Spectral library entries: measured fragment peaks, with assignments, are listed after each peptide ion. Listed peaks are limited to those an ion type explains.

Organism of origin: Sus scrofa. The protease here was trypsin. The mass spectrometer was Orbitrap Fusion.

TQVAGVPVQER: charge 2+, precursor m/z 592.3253
129.067 <5> (internal AG)
175.121 <18> (y1)
200.142 <4> (internal QV-CO)
202.122 <4> (a2)
212.106 <7> (b2-H2O)
228.137 <8> (internal QV)
230.116 <93> (b2)
311.176 <5> (b3-H2O)
325.192 <5> (internal PVQ)
329.187 <20> (b3)
439.236 <3> (b5-H2O)
457.250 <4> (b5)
611.324 <12> (y5-NH3)
628.351 <81> (y5)
727.417 <10> (y6)
784.441 <61> (y7)
855.480 <100> (y8)
954.549 <92> (y9)
Confidence: confident, 99%

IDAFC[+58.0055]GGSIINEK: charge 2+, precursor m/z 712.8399
129.104 <100> (y1-H2O)
130.088 <30> (y1-NH3)
147.114 <70> (y1)
201.125 <42> (a2)
229.121 <70> (b2)
300.160 <52> (b3)
390.203 <22> (y3)
817.451 <58> (y8)
978.469 <68> (y9)
1125.539 <29> (y10)
1196.587 <27> (y11)
Confidence: confident, 99%

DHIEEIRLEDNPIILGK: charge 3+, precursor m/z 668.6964
186.123 <6> (y2-H2O)
204.133 <29> (y2)
225.097 <38> (a2)
235.081 <9> (b2-H2O)
253.092 <20> (b2)
317.217 <23> (y3)
348.164 <4> (b3-H2O)
366.176 <8> (b3)
430.301 <8> (y4)
616.801 <4> (b10-H2O++)
624.267 <5> (b5)
625.807 <5> (b10++)
626.303 <6> (b10++ M+1)
630.354 <17> (y16+++)
630.688 <22> (y16+++ M+1)
640.439 <6> (y6)
662.693 <100> (precursor-H2O+++)
673.821 <15> (b11-H2O++)
682.825 <36> (b11++)
690.914 <23> (y12++)
722.346 <8> (b12-H2O++)
722.845 <9> (b12-NH3++)
731.351 <22> (b12++)
754.479 <10> (y7)
778.894 <8> (b13-H2O++)
779.396 <14> (b13-H2O++ M+1)
787.893 <13> (b13++)
788.397 <14> (b13++ M+1)
819.957 <61> (y14++)
835.436 <4> (b14-H2O++)
844.434 <6> (b14++)
876.497 <66> (y15++)
1346.615 <4> (b11-H2O)
1364.659 <6> (b11)
Confidence: confident, 99%